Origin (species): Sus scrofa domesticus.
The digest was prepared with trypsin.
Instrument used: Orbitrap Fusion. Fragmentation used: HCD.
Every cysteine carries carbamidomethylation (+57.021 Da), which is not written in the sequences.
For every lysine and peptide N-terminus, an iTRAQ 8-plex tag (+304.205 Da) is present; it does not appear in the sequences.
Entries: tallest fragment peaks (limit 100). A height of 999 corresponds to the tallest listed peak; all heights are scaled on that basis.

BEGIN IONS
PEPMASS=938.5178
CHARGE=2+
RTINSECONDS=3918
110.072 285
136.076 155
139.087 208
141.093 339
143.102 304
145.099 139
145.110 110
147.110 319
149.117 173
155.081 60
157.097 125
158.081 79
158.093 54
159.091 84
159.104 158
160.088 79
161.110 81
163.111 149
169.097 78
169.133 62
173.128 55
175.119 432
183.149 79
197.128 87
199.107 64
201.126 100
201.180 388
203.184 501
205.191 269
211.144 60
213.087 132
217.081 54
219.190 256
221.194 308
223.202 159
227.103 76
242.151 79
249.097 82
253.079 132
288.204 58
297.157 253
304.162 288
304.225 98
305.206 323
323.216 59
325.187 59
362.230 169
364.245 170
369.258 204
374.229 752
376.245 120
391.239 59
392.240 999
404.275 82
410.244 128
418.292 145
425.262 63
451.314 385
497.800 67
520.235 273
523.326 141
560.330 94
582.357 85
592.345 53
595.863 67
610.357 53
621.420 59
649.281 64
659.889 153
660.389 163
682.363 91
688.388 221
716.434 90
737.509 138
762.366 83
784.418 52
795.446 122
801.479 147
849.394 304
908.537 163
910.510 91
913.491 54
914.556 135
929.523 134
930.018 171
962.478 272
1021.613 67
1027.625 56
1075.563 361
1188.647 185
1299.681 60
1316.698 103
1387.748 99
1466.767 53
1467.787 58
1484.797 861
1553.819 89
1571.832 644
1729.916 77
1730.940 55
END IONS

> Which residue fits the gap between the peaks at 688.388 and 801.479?
The residue matching the gap of 113.091 is leucine or isoleucine (L/I), residue mass 113.084.

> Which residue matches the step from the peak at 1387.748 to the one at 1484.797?
It works out to 97.049, which fits proline (P) (residue mass 97.053).

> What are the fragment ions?
- 175.119: y(1) +R
- 304.162: y(2) +E
- 520.235: y(4) +SE
- 649.281: y(5) +E
- 762.366: y(6) +L
- 849.394: y(7) +S
- 962.478: y(8) +I
- 1075.563: y(9) +L
- 1188.647: y(10) +I
- 1316.698: y(11) +Q
- 1387.748: y(12) +A
- 1484.797: y(13) +P
- 392.240: b(1) +S
- 560.330: b(3) +PA
- 688.388: b(4) +Q
- 801.479: b(5) +I
- 914.556: b(6) +L
- 1027.625: b(7) +I
- 158.093: y(1)-NH3
- 1299.681: y(11)-NH3
- 1466.767: y(13)-H2O
- 1467.787: y(13)-NH3
- 364.245: a(1)
- 929.523: precursor-H2O++
- 930.018: precursor-NH3++
- 297.157: internal-PAQ
- 523.326: internal-PAQIL

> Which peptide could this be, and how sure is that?
1. SPAQILISLESEER: very strong, 99%